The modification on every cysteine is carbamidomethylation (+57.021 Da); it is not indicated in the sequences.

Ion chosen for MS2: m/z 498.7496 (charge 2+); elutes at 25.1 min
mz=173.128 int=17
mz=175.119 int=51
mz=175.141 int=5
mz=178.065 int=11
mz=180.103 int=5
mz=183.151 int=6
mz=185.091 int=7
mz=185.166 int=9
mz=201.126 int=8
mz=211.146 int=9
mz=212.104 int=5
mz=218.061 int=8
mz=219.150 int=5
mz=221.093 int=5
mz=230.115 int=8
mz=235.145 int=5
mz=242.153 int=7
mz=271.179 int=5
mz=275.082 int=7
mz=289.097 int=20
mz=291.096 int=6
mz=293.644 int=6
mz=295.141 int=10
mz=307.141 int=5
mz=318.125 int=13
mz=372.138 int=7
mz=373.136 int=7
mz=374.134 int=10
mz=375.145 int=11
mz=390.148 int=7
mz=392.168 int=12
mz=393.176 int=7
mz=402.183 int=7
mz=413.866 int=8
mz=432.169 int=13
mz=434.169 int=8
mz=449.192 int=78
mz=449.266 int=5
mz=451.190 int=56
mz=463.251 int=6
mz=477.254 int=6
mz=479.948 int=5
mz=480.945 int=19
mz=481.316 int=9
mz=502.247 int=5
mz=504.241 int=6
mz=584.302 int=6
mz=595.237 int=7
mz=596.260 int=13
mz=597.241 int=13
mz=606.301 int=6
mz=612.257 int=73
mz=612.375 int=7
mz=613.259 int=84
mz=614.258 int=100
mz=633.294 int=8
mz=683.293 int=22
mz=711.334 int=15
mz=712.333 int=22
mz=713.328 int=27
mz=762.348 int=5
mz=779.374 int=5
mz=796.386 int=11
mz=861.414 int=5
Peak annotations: 175.119: y1; 392.168: y3; 449.192: y4; 596.260: y5; 683.293: y6; 796.386: y7; 201.126: b2; 318.125: y2-NH3; 375.145: y3-NH3; 432.169: y4-NH3; 173.128: a2; 275.082: internal GGC
Proposed sequence: SLISFGGCR, confident, 99%
PTMs: only the fixed ones | Formula: C42H69N13O13S | Calculated monoisotopic mass: 995.4859 Da | Cleavages seen: 6 of 8 | Protein match: Keratin, type II cytoskeletal 78 (KRT78, A0A8U0NCB1)

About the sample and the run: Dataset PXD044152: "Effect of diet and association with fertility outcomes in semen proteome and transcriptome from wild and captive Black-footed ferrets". The sample was obtained from Mustela nigripes. Sample details: material: semen (pooled by diet group); method: C18 nanoLC 60 min, Orbitrap Exploris 480, data-dependent acquisition. Proteolytic enzyme: trypsin.